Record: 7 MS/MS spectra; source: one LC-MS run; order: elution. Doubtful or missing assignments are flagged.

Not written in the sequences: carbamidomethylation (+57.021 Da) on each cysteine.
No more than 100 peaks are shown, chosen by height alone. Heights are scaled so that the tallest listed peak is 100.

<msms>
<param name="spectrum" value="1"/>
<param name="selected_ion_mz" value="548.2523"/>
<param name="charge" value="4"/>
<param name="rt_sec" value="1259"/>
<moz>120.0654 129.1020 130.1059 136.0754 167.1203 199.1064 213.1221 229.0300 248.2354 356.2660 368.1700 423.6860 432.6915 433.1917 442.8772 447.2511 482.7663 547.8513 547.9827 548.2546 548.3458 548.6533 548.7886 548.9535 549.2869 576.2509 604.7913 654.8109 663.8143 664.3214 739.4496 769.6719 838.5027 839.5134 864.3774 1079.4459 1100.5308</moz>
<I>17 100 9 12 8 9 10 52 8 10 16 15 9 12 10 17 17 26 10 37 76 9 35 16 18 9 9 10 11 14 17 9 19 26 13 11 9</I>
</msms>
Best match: KCHAEHTPEEEIDHTGAKT, 0.60
Observed mass: 2188.980 Da
Annotated peaks: 120.0654 y1 +T; 1100.5308 y10; 663.8143 y12^2+ +PE; 442.8772 y12^3+; 864.3774 b7; 432.6915 b7^2+; 654.8109 y12-H2O^2+; 423.6860 b7-H2O^2+; 548.2546 prec^4+; 664.3214 y12^2+ isotope

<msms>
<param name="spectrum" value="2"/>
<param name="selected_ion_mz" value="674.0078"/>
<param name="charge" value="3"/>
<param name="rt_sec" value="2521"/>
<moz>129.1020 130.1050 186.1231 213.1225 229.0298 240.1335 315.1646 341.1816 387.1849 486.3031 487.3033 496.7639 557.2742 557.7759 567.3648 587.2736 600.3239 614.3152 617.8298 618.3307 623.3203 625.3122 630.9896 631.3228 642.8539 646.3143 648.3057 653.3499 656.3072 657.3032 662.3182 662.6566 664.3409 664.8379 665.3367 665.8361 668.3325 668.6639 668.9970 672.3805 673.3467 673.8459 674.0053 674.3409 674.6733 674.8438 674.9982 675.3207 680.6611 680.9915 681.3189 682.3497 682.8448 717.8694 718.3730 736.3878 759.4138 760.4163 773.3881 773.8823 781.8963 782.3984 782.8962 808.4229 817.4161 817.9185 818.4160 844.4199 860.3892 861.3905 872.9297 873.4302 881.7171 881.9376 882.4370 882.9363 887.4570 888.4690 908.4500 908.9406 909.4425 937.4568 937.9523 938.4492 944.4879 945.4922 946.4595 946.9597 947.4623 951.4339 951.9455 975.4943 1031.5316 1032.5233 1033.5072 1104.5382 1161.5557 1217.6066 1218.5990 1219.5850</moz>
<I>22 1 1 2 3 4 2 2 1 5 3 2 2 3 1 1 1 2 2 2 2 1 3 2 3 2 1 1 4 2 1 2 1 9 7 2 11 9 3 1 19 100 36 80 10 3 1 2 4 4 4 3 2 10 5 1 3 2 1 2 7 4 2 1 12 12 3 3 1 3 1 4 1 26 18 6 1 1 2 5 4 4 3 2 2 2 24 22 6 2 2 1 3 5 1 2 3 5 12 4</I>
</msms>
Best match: KEEAQAEIEQYRLQRE, 0.99
Observed mass: 2019.002 Da; Order not shown by the fragments: I8-E9, Q10-E16
Annotated peaks: 496.7639 y7^2+; 617.8298 y9^2+ +IE; 682.3497 y10^2+ +E; 717.8694 y11^2+ +A; 781.8963 y12^2+ +Q; 817.4161 y13^2+ +A; 881.9376 y14^2+ +E; 946.4595 y15^2+ +E; 387.1849 b3 +KEE; 975.4943 y7-NH3; 1104.5382 y8-NH3; 773.3881 y12-NH3^2+; 872.9297 y14-H2O^2+; 873.4302 y14-NH3^2+; 937.4568 y15-H2O^2+; 240.1335 b2-H2O; 668.3325 prec-NH3^3+; 674.0053 prec^3+; 618.3307 y9^2+ isotope; 668.6639 prec-NH3^3+ isotope; 668.9970 prec-NH3^3+ 2nd isotope; 674.3409 prec^3+ isotope; 674.6733 prec^3+ 2nd isotope; 718.3730 y11^2+ isotope; 782.3984 y12^2+ isotope; 782.8962 y12^2+ 2nd isotope; 817.9185 y13^2+ isotope; 818.4160 y13^2+ 2nd isotope; 882.4370 y14^2+ isotope; 882.9363 y14^2+ 2nd isotope; 937.9523 y15-H2O^2+ isotope; 938.4492 y15-H2O^2+ 2nd isotope; 946.9597 y15^2+ isotope; 947.4623 y15^2+ 2nd isotope
Probable second peptide in the scan: KGESGQSWPRLT [z=2] - 186.1231 b2; 315.1646 b3; 486.3031 y4; 587.2736 b6; 672.3805 y5; 759.4138 y6; 860.3892 b8; 944.4879 y8

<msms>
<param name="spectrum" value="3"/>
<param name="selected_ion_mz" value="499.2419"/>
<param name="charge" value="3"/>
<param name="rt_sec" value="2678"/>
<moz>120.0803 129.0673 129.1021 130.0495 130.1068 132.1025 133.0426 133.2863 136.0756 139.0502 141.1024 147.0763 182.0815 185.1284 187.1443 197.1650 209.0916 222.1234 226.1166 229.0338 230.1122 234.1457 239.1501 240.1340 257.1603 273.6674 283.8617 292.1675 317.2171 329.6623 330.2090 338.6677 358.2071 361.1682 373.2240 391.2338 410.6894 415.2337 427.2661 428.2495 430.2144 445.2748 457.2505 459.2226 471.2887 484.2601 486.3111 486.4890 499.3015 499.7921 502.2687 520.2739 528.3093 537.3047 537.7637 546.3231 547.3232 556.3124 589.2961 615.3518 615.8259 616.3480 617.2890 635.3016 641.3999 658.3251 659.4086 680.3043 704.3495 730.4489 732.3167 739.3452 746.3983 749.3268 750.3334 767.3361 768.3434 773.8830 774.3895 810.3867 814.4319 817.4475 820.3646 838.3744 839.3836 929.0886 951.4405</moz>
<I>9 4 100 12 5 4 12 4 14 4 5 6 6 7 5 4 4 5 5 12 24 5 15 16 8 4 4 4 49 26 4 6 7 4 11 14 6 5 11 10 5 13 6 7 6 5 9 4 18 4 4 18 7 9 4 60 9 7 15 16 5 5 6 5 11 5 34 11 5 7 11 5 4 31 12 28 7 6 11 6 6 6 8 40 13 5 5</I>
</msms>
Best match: KLMIEMDGTENKS, 0.90
Observed mass: 1494.704 Da; Order not shown by the fragments: K1-M3, G8-N11, K12-S13
Annotated peaks: 234.1457 y2 +KS; 635.3016 y6; 373.2240 b3 +KLM; 486.3111 b4 +I; 615.3518 b5 +E; 746.3983 b6 +M; 459.2226 y4-H2O; 230.1122 y4-H2O^2+; 617.2890 y6-H2O; 732.3167 y7-H2O
Probable second peptide in the scan: KYVECSALTQKGL [z=3] - 132.1025 y1; 292.1675 b2; 317.2171 y3; 391.2338 b3; 445.2748 y4; 520.2739 b4; 546.3231 y5; 659.4086 y6; 680.3043 b5; 730.4489 y7; 767.3361 b6; 838.3744 b7

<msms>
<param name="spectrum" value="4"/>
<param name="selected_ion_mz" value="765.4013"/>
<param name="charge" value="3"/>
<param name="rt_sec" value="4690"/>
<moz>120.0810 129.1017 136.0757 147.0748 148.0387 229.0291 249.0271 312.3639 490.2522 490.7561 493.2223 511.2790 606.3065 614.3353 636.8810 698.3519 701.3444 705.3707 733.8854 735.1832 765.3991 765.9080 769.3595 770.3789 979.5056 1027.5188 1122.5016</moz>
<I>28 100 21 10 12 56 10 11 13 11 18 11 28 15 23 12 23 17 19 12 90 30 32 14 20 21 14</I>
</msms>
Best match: KLTVSWLKDDEPLYIGNRM[+15.9949], 0.60
Observed mass: 2293.182 Da
Annotated peaks: 493.2223 y4; 606.3065 y5 +I; 769.3595 y6 +Y; 979.5056 y8 +PL; 490.2522 y8^2+; 705.3707 y6-CH4SO; 698.3519 b12-NH3^2+; 765.3991 prec^3+; 136.0757 Y immonium; 490.7561 y8^2+ isotope

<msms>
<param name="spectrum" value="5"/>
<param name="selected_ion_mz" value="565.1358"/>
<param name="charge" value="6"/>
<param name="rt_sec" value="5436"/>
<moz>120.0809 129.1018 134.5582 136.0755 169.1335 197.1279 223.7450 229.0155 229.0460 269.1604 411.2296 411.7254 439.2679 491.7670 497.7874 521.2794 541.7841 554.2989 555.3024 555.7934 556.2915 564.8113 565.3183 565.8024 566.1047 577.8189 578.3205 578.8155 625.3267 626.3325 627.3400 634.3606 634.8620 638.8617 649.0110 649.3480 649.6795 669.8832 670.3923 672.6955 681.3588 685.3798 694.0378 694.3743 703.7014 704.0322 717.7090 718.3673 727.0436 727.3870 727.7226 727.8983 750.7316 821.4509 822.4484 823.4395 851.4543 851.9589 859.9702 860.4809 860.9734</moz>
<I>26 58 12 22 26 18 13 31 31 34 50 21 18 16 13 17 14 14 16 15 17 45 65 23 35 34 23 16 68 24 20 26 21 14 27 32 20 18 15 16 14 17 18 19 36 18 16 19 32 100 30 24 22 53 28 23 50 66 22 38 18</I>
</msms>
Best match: KRTNQRGAEILADTFKDYAVSTVPVADGLHL, 0.90
Observed mass: 3384.771 Da; Order not shown by the fragments: K1-E9, T14-F15, K16-D17, Y18-A19, V20-V23, P24-V25, G28-L29, H30-L31
Annotated peaks: 269.1604 y2 +HL; 439.2679 y4 +GL; 554.2989 y5 +D; 625.3267 y6 +A; 821.4509 y8 +PV; 411.2296 y8^2+; 521.2794 b9^2+; 577.8189 b10^2+ +I; 634.3606 b11^2+ +L; 669.8832 b12^2+ +A; 727.3870 b13^2+ +D; 851.4543 b15^2+ +TF; 649.0110 b17^3+ +KD; 727.0436 b19^3+ +YA; 169.1335 internal VP-CO; 197.1279 internal VP; 120.0809 F immonium; 136.0755 Y immonium; 578.3205 b10^2+ isotope; 626.3325 y6 isotope; 627.3400 y6 2nd isotope; 634.8620 b11^2+ isotope; 649.3480 b17^3+ isotope; 649.6795 b17^3+ 2nd isotope; 822.4484 y8 isotope; 851.9589 b15^2+ isotope

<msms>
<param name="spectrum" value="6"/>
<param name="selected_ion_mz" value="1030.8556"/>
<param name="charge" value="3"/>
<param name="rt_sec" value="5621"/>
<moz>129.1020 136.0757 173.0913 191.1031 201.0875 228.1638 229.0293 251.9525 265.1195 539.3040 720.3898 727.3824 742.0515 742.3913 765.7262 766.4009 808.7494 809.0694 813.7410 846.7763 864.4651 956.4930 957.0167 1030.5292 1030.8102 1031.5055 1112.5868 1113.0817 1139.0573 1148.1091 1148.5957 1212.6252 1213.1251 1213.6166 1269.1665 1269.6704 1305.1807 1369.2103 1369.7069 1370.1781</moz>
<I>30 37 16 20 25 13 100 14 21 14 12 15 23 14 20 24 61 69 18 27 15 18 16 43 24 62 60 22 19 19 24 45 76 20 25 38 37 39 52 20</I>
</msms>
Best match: KEELERQAVDQIKSQEQLAAELAEYTA, 0.90
Observed mass: 3089.545 Da; Order not shown by the fragments: K1-E16, Q17-A19, A23-E24, T26-A27
Annotated peaks: 191.1031 y2 +TA; 956.4930 b16^2+; 1112.5868 b19^2+ +QLA; 1148.1091 b20^2+ +A; 1212.6252 b21^2+ +E; 1269.1665 b22^2+ +L; 1369.2103 b24^2+ +AE; 173.0913 y2-H2O; 136.0757 Y immonium; 1113.0817 b19^2+ isotope; 1213.1251 b21^2+ isotope; 1213.6166 b21^2+ 2nd isotope; 1269.6704 b22^2+ isotope; 1369.7069 b24^2+ isotope

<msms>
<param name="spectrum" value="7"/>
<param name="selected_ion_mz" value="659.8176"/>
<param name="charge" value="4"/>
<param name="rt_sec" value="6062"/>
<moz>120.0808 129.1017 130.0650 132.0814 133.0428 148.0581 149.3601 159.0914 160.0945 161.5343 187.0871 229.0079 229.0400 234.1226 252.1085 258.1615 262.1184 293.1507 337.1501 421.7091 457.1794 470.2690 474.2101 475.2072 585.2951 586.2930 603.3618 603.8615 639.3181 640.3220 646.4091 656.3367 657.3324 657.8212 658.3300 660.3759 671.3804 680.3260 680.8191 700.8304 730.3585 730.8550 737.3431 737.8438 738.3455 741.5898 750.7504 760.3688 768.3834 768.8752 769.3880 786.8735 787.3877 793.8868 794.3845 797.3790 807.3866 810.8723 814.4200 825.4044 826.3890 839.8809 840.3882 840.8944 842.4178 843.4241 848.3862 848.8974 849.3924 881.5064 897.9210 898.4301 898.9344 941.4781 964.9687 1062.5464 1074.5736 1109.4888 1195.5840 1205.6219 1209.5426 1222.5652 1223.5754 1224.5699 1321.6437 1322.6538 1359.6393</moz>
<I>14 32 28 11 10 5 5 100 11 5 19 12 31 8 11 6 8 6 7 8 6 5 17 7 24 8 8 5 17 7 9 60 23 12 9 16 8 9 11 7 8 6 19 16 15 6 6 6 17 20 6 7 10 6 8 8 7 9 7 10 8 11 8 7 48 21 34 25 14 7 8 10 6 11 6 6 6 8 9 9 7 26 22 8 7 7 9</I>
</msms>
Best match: KNINDAWVCTNDMFRLALHNFG, 0.90
Observed mass: 2635.241 Da; Order not shown by the fragments: K1-N4, T10-D12, F14-L18, N20-G22
Annotated peaks: 337.1501 y3 +NFG; 474.2101 y4 +H; 1074.5736 y9; 1205.6219 y10 +M; 768.3834 y13^2+ +TND; 848.3862 y14^2+ +C; 897.9210 y15^2+ +V; 470.2690 b4; 585.2951 b5 +D; 293.1507 b5^2+; 656.3367 b6 +A; 842.4178 b7 +W; 421.7091 b7^2+; 941.4781 b8 +V; 457.1794 y4-NH3; 839.8809 y14-NH3^2+; 639.3181 b6-NH3; 814.4200 a7; 234.1226 internal NF-CO; 252.1085 internal HN; 262.1184 internal NF; 120.0808 F immonium; 133.0428 C(cam) immonium; 159.0914 W immonium; 160.0945 W immonium isotope; 586.2930 b5 isotope; 640.3220 b6-NH3 isotope; 840.3882 y14-NH3^2+ isotope; 840.8944 y14-NH3^2+ 2nd isotope; 843.4241 b7 isotope; 898.4301 y15^2+ isotope; 898.9344 y15^2+ 2nd isotope

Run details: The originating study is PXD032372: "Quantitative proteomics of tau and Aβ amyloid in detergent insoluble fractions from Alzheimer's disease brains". The sample was obtained from Homo sapiens. Recorded for this sample: material: frontal cortex; clinical group: Alzheimer's disease. Enzyme: Lys-N. Instrument: Orbitrap Eclipse, HCD.